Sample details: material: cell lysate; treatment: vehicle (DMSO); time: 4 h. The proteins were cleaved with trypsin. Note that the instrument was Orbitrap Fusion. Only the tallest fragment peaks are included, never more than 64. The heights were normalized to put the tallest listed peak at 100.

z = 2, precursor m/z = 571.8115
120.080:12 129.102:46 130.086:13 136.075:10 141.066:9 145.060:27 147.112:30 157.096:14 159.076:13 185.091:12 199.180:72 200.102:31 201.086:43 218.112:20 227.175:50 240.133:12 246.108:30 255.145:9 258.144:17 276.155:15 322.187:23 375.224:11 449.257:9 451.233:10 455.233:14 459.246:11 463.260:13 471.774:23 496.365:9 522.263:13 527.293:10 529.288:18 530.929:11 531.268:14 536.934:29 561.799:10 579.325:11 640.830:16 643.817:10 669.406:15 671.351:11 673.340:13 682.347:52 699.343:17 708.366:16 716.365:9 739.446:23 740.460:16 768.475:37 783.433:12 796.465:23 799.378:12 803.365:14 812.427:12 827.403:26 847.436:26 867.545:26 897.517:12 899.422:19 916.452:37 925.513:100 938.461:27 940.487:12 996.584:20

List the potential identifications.
ILIRQDGEQA, 99%

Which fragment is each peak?
199.180  a2
200.102  y2-H2O
201.086  y2-NH3
218.112  y2
227.175  b2
463.260  b8²⁺
496.365  b4
527.293  b9²⁺
739.446  b6
768.475  a7
796.465  b7
803.365  y7
897.517  a8
899.422  y8-NH3
916.452  y8
925.513  b8